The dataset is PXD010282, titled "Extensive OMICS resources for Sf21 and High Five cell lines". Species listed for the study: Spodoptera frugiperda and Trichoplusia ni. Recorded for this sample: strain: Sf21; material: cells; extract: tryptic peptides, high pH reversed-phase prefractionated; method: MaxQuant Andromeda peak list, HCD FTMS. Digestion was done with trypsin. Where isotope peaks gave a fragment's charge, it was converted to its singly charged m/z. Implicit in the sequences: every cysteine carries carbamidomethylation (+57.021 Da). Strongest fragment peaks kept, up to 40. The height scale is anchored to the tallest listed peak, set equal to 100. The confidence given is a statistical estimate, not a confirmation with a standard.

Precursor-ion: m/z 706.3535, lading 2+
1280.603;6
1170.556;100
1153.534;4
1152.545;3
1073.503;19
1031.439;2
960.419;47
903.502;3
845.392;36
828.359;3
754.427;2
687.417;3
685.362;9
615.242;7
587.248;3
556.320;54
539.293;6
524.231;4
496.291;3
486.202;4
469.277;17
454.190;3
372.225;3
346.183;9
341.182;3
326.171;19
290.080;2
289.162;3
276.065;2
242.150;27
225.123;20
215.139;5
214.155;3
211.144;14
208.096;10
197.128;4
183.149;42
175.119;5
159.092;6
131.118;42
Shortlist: {"LQPLDCEPLGGGR": "99%"}
Chemical formula: C59H98N18O20S
Theoretical neutral mass: 1410.6925 Da
Precursor mass error: -0.1 ppm
Intensity explained: 79%
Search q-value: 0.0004
Stretches of unproven order: L1-Q2, P8-L9
Annotated peaks:
175.12	y1
289.16	y3
346.18	y4
556.32	y6
685.36	y7
845.39	y8
960.42	y9
1073.50	y10
1170.56	y11
242.15	b2
539.29	y6-17
828.36	y8-17
1152.55	y11-18
1153.53	y11-17
1280.60	y12-18
225.12	b2-17
214.16	a2
183.15	int(PL-28)
211.14	int(PL)
276.07	int(DC)
290.08	int(CE)
326.17	int(PLD)
486.20	int(PLDC)
615.24	int(PLDCE)